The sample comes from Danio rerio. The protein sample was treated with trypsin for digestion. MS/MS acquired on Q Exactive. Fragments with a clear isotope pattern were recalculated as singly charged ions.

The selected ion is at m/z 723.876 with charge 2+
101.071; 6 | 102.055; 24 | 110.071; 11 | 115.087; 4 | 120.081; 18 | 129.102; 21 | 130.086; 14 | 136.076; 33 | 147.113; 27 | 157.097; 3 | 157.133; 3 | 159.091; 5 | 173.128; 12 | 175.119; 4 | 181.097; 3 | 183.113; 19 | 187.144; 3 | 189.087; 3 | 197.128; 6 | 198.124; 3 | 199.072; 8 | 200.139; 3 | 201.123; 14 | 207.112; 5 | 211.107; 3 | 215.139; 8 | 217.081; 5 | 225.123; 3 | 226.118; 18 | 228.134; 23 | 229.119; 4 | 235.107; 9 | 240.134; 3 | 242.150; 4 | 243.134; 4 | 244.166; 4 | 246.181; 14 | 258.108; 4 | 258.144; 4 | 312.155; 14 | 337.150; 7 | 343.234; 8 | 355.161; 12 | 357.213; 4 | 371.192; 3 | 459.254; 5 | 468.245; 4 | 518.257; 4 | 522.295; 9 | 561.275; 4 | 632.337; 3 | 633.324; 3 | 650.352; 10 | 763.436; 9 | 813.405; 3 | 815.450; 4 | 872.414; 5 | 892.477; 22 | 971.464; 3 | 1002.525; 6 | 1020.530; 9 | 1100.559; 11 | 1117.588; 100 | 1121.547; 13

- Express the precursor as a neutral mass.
  Computed: 1445.737 Da. Method: (m/z − 1.00728) × 2.

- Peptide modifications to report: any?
  No, there is none to report.

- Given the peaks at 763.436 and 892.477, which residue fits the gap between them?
  Difference 129.041, in line with glutamate (E) (residue mass 129.043).

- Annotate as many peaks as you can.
  y1 147.113
y2 246.181
y4 522.295
y5 650.352
y6 763.436
y7 892.477
y8 1020.530
y9 1117.588
b2 201.123
y1-H2O 129.102
y1-NH3 130.086
y3-H2O 357.213
y5-H2O 632.337
y5-NH3 633.324
y8-H2O 1002.525
y9-NH3 1100.559
b2-H2O 183.113
b3-H2O 312.155
a2 173.128
int(SE-CO) 189.087
int(PQ-CO) 198.124
int(SE-H2O) 199.072
int(EV-H2O) 211.107
int(EI-CO) 215.139
int(SE) 217.081
int(EI-H2O) 225.123
int(PQ) 226.118
int(EV) 229.119
int(IQ) 242.150
int(EI) 243.134
int(QE) 258.108
int(EPQ-H2O) 337.150
int(EPQ) 355.161
int(QEI) 371.192
int(PQEI) 468.245
int(EIQF) 518.257
imm(Q) 101.071
imm(E) 102.055
imm(F) 120.081

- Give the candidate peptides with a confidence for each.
  1) LSEPQEIQFEVK [99%]

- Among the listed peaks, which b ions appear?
  b2.

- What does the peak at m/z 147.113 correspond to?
  For m/z 147.113, the assignment is y1: the last residue (K), charge 1+.

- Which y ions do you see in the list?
  y1, y2, y4, y5, y6, y7, y8 and y9.